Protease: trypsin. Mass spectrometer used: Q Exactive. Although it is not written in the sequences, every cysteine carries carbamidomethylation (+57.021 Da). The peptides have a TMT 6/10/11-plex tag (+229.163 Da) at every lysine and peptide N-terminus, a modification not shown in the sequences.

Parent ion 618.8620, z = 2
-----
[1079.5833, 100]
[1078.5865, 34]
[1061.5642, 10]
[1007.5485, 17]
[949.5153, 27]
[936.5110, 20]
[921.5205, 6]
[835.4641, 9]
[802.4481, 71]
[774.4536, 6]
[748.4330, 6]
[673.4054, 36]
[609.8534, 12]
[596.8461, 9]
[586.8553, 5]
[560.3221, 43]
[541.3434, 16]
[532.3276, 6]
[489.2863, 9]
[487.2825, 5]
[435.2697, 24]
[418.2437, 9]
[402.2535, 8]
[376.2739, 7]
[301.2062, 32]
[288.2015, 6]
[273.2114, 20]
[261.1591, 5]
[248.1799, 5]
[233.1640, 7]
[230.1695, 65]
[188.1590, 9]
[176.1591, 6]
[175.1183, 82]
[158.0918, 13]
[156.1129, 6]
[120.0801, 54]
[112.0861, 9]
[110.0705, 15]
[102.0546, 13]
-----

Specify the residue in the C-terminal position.
Arginine, written R.

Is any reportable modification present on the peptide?
Modifications to report: none.

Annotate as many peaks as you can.
y1 +R 175.1183
y2 +L 288.2015
y3 +F 435.2697
y6 +AIE 748.4330
y7 +S 835.4641
y8 +T 936.5110
b1 +A 301.2062
b2 +T 402.2535
b3 +S 489.2863
b4 +A 560.3221
b5 +I 673.4054
b6 +E 802.4481
b7 +F 949.5153
y1-NH3 158.0918
a1 273.2114
a4 532.3276
a6 774.4536
a7 921.5205
parent-H2O++ 609.8534
int(FL-CO) 233.1640
int(FL) 261.1591
imm E 102.0546
imm R-NH3 112.0861
imm F 120.0801
tag ion 230.1695

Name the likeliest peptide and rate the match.
ATSAIEFLR [high]

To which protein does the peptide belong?
DED domain-containing protein (NEMVEDRAFT_v1g125865, A7SPA6), residues 41 to 49.

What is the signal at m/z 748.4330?
The ion at m/z 748.4330 is y6, corresponding to the last 6 residues (AIEFLR), charge 1+.

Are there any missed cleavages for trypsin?
There are none.

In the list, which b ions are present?
b1, b2, b3, b4, b5, b6 and b7.